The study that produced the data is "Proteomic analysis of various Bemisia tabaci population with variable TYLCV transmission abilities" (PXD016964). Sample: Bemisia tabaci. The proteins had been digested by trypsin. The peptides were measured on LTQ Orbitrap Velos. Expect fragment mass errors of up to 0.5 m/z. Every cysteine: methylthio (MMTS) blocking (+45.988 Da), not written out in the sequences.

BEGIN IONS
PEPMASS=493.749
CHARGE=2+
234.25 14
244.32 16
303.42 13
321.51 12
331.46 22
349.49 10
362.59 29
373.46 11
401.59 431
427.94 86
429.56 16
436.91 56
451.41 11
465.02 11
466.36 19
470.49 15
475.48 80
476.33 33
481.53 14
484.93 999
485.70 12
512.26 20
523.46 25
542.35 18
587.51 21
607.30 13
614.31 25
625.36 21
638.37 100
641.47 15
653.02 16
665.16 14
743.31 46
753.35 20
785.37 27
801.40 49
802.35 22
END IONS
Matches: {"GGSFYIQSK": "99%"}
Theoretical neutral mass: 985.4869 Da | Matched intensity: 60% | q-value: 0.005 | Neutral mass: 985.483 Da
Annotated peaks: 475.48 is y4, 638.37 is y5, 785.37 is y6, 436.91 is y7^2, 512.26 is b5, 625.36 is b6, 427.94 is y7-18^2, 484.93 is p-18^2, 476.33 is y4 isotope